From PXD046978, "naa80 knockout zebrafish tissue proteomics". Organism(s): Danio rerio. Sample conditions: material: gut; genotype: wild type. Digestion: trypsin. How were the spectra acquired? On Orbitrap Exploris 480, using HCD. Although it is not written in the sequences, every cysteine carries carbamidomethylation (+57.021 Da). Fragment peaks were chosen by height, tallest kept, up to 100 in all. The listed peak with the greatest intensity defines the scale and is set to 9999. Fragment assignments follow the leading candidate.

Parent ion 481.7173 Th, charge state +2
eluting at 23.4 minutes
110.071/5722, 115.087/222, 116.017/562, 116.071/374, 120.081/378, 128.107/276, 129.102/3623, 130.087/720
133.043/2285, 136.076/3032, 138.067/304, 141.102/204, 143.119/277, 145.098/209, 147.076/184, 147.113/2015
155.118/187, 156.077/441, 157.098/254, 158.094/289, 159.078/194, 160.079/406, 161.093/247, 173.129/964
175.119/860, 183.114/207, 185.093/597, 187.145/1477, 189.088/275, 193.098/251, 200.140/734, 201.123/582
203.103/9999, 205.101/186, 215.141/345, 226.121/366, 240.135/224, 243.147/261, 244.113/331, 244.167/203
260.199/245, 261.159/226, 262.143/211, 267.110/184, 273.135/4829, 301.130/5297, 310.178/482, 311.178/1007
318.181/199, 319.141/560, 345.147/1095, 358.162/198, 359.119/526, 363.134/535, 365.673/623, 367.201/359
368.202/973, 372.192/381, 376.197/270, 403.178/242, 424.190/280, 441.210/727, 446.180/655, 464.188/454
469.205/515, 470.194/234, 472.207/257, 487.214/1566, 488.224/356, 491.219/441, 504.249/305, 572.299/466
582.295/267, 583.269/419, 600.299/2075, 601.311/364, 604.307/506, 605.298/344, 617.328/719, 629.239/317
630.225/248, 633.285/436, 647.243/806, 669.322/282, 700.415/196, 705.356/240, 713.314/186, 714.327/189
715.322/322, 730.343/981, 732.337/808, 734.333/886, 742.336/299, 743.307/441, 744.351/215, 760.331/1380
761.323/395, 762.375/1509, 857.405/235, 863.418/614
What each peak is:
mz,ion
203.103,y2
363.134,y3
243.147,b2
372.192,b3
487.214,b4
244.113,b4++
600.299,b5
760.331,b6
185.093,y2-H2O
226.121,b2-NH3
469.205,b4-H2O
470.194,b4-NH3
582.295,b5-H2O
583.269,b5-NH3
743.307,b6-NH3
732.337,a6
358.162,internal EDI
359.119,internal NED
472.207,internal NEDI
133.043,imm(C(cam))
Putative peptide: KNEDICPS (0.95)
Molecular formula: C38H63N11O16S
Error: +2.6 ppm
Matched intensity: 29%
Backbone bonds with an ion: 5 of 7
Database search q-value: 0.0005
Protein: Eukaryotic translation initiation factor 5A-2 isoform X1 (eif5a2, A0AC58GMW1)
Protein positions: 69-76
Peptide ends: one end was not made by the enzyme
Residues whose order the peaks leave open: K1-N2, P7-S8